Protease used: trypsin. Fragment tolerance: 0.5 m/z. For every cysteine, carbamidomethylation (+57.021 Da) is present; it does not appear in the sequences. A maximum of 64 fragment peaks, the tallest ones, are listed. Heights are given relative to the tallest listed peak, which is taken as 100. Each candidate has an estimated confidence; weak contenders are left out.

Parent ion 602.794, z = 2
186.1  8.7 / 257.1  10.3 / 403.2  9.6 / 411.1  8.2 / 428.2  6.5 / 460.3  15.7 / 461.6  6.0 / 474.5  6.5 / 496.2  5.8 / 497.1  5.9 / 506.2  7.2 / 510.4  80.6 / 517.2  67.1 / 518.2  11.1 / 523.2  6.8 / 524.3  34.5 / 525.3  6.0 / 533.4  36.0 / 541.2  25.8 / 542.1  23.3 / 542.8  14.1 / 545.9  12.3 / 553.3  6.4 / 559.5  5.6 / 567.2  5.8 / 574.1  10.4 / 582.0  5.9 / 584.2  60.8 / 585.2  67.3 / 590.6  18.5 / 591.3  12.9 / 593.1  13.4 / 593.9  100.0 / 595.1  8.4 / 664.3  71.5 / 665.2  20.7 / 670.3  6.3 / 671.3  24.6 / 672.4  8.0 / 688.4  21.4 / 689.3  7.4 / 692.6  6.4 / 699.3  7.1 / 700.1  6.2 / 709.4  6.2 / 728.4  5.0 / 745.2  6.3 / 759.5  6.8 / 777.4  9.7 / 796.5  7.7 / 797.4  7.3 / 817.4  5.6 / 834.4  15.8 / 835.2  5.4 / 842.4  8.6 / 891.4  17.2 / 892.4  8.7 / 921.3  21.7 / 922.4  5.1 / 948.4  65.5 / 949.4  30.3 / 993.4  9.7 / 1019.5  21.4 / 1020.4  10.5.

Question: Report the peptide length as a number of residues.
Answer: The peptide is 15 residues long.

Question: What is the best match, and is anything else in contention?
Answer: NAAGGGLFGGGGGGR - confident, 99%

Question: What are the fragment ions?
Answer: y5 = 403.2 | y6 = 460.3 | y7 = 517.2 | y8 = 664.3 | y9 = 777.4 | y10 = 834.4 | y11 = 891.4 | y12 = 948.4 | y13 = 1019.5 | y13^2 = 510.4 | y14^2 = 545.9 | b2 = 186.1 | b3 = 257.1 | b6 = 428.2 | b7 = 541.2 | b8 = 688.4 | b9 = 745.2 | y10-NH3 = 817.4 | b6-NH3 = 411.1 | b7-H2O = 523.2 | b8-H2O = 670.3 | b8-NH3 = 671.3 | b9-NH3 = 728.4 | b11-NH3 = 842.4 | p-H2O^2 = 593.9 | y7 iso1 = 518.2 | y8 iso1 = 665.2 | b8-NH3 iso1 = 672.4 | b8 iso1 = 689.3 | y10 iso1 = 835.2 | y11 iso1 = 892.4 | y12 iso1 = 949.4 | y13 iso1 = 1020.4

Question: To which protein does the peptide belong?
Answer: HECT-type E3 ubiquitin transferase (CHLRE_01g012450v5, A0A2K3E5J0), residues 2371 to 2385.

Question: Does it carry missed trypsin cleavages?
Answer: None were missed.